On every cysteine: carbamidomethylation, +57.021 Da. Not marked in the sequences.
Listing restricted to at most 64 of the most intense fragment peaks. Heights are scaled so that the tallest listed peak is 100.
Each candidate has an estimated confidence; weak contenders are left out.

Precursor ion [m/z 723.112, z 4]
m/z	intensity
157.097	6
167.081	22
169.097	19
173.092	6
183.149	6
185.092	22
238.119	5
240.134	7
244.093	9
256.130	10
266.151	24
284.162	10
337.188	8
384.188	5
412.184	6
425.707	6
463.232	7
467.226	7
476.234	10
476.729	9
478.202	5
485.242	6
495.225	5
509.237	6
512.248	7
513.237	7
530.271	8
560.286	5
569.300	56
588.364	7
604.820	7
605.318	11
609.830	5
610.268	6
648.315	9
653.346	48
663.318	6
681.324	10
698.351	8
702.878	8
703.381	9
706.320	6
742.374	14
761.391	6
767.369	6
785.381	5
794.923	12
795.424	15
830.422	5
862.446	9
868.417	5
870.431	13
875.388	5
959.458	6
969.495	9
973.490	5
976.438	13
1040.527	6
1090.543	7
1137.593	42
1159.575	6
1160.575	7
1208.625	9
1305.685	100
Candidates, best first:
- QKGDTPASTTAGDAPSVPAPAVQHEESIK (confidence 90%)
Chemical formula: C122H197N35O46 | Calculated monoisotopic mass: 2888.4152 Da | Matched intensity: 77% | Cleavages seen: 12 of 28 | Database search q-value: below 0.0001 | Source protein: MICOS complex subunit MIC60 (LOC118356265, A0A6P9F2Z2) | Taxon: Zalophus californianus
Marked peaks:
mz,ion
157.10,int PS-CO
167.08,int PS-H2O
169.10,int PA
173.09,int TA
185.09,int PS
238.12,int PAS-H2O
240.13,b2-NH3
244.09,int AGD
256.13,int PAS
266.15,int PAP
284.16,int PSV
337.19,int PAPA
384.19,b8-H2O 2+
412.18,b4-NH3
485.24,b10-H2O 2+
512.25,b5-H2O
513.24,b5-NH3
560.29,y10-H2O 2+
569.30,y10 2+
604.82,y11 2+
605.32,y5
653.35,y12 2+
681.32,b7-NH3
698.35,b7
702.88,y13 2+
703.38,y13 2+ isotope
742.37,y6
767.37,b8-H2O
785.38,b8
794.92,y15 2+
795.42,y15 2+ isotope
868.42,b9-H2O
870.43,y7
969.50,y8
1040.53,y9
1137.59,y10
1208.63,y11
1305.69,y12

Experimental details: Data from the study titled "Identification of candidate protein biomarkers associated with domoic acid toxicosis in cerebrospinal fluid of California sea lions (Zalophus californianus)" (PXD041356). The sample was taken from Zalophus californianus. Proteomics of cerebrospinal fluid from stranded California sea lions to find candidate biomarkers of domoic acid toxicosis. Animals were grouped as acute toxicosis (n=8), chronic toxicosis (n=19) or no toxicosis (n=13), with 40 post-mortem CSF samples analysed label-free. Conditions of this sample: material: cerebrospinal fluid; setting: stranded animals in rehabilitation, collected post-mortem. Peptides were produced with trypsin as the protease. Analysis was carried out on Orbitrap Fusion Lumos.